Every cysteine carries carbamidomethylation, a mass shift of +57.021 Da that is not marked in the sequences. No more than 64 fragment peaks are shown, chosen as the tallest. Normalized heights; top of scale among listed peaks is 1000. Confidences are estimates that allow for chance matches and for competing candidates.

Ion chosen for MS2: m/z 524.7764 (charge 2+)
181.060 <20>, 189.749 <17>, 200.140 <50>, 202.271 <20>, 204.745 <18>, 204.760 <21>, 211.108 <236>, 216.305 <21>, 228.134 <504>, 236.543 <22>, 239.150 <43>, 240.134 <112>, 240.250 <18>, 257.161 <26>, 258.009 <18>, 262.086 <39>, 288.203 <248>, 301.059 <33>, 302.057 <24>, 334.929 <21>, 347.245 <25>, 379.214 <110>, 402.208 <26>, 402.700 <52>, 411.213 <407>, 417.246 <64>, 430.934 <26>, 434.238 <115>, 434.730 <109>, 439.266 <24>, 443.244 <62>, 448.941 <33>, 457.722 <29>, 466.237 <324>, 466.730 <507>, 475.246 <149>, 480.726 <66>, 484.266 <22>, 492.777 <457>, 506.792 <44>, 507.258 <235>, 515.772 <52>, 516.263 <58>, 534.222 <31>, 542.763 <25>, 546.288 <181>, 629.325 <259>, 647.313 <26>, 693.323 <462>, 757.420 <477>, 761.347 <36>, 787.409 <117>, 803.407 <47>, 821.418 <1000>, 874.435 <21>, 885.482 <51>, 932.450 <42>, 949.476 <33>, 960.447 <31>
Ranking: {"VQKM(ox)EELR": "high, 99%"}
PTMs: oxidation on M4; Explained intensity: 82%; Backbone bonds with an ion: 7 of 7; Source protein: NADH dehydrogenase [ubiquinone] 1 beta subcomplex subunit 7 (CTHT_0042030, G0SAE9); Position in protein: 70-77; Protein's organism: Chaetomium thermophilum; Order not fixed by the main ion series: none
Peak identities: 288.203 y2+; 417.246 y3+; 546.288 y4+; 693.323 y5+; 821.418 y6+; 411.213 y6++; 949.476 y7+; 475.246 y7++; 228.134 b2+; 761.347 b6+; 874.435 b7+; 629.325 y5-CH4SO+; 757.420 y6-CH4SO+; 803.407 y6-H2O+; 379.214 y6-CH4SO++; 402.208 y6-H2O++; 402.700 y6-NH3++; 885.482 y7-CH4SO+; 932.450 y7-NH3+; 443.244 y7-CH4SO++; 466.237 y7-H2O++; 466.730 y7-NH3++; 211.108 b2-NH3+; 439.266 b4-CH4SO+; 200.140 a2+; 492.777 p-CH4SO++; 515.772 p-H2O++; 516.263 p-NH3++; 257.161 int QK; 534.222 int KM(ox)EE

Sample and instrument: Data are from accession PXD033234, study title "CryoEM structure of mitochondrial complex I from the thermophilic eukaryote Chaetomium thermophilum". Sample origin: Thermochaetoides thermophila. Mitochondrial complex I was purified from the thermophilic fungus Chaetomium thermophilum for a cryo-EM structure study. A single proteomic run checks the protein composition of the purified complex. Sample conditions: material: purified mitochondrial complex I. The protein sample was treated with trypsin for digestion. Peptides were fragmented with HCD and the spectra were recorded on Orbitrap Fusion Lumos.